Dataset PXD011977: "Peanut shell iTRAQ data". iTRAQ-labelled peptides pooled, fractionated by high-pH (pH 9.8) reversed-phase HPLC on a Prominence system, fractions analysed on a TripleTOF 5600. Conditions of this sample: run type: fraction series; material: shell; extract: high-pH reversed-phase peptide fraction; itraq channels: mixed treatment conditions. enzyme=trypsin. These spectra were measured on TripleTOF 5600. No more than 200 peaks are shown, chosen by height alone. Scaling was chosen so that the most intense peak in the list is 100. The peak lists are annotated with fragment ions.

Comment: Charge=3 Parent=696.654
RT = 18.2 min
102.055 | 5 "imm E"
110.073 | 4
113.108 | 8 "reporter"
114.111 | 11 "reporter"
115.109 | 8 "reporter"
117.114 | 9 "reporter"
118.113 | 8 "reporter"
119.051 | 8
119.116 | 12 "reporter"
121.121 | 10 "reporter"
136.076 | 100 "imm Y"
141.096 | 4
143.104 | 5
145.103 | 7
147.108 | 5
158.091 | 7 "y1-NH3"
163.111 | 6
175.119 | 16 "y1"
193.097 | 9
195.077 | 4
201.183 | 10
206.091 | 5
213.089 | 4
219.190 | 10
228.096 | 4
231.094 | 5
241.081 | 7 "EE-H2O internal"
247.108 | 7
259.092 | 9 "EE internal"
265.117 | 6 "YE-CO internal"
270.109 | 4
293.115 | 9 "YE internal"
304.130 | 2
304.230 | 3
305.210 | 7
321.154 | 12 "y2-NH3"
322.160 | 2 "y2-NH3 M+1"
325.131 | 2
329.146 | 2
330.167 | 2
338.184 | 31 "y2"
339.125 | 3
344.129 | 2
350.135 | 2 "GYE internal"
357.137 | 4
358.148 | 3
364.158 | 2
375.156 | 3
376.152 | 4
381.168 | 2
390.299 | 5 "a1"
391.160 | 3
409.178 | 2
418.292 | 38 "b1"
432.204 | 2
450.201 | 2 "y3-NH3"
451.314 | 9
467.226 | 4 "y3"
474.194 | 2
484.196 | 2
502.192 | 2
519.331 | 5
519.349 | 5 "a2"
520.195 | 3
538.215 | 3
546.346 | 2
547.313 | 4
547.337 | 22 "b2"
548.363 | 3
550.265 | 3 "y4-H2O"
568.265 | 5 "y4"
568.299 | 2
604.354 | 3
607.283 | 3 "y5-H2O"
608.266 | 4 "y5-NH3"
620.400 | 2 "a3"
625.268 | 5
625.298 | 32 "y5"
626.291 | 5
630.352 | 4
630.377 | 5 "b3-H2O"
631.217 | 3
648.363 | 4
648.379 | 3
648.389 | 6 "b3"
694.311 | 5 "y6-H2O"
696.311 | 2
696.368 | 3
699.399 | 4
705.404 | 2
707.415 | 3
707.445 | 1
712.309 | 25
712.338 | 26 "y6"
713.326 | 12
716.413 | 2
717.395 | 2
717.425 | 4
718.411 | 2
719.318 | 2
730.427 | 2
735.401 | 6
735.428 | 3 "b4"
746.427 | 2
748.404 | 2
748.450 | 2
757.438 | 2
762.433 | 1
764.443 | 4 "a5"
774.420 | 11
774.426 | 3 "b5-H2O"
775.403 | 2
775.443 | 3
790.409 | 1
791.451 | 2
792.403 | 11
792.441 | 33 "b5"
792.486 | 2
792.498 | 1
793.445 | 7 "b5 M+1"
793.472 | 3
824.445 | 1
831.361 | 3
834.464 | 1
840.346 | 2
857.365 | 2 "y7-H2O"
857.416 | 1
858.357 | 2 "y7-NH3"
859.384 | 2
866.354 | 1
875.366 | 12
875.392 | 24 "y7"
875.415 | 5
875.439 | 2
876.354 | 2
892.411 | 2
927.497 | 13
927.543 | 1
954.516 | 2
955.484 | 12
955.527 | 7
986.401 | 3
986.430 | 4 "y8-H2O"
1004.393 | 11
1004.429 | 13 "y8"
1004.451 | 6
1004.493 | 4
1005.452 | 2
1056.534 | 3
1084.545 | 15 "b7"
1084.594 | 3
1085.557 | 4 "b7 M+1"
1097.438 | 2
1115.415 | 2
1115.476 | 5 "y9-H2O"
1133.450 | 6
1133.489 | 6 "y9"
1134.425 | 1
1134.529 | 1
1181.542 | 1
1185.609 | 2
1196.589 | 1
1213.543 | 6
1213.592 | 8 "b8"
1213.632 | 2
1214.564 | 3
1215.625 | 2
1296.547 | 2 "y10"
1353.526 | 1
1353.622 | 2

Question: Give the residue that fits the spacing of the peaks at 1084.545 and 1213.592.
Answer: The residue mass of glutamate (E) is 129.043, which matches the gap of 129.047.

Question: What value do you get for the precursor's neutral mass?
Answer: 2086.940 Da; that is (m/z − 1.00728) times 3.

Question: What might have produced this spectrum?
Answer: [iTRAQ8plex]-LETSGYEEYSGTEYR
Posterior probability: 99%
Next best: n/a

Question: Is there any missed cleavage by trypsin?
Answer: No missed sites.

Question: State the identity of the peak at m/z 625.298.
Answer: The ion at m/z 625.298 is y5, corresponding to the last 5 residues (GTEYR), charge 1+.

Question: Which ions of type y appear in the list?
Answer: y1, y2, y3, y4, y5, y6, y7, y8, y9 and y10.